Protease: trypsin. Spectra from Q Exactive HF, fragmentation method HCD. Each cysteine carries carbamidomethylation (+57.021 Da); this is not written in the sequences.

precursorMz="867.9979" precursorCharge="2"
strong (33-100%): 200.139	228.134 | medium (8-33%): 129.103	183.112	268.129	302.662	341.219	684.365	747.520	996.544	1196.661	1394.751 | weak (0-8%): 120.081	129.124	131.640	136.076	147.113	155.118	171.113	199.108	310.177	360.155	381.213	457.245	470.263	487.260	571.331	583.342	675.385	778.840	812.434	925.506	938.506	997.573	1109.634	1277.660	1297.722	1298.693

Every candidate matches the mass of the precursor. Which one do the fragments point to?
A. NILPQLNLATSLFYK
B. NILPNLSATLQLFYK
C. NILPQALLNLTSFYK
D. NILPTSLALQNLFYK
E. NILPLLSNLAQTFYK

NILPTSLALQNLFYK (D). b and y ions matched: 7 for A, 7 for B, 7 for C, 13 for D and 7 for E.

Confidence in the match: 99%
Annotated peaks: a2 (200.139); b2 (228.134); y12 (1394.751); b3 (341.219); y8 (996.544); y5 (684.365); y1-18 (129.103); y10 (1196.661); y7 (925.506); y2 (310.177); y6 (812.434); imm. F (120.081); internal-PT-28 (171.113); internal-PTSLAL (583.342); imm. Y (136.076); internal-PTSLA (470.263); y3 (457.245); y11 (1297.722); y9 (1109.634); y1 (147.113); internal-PT (199.108)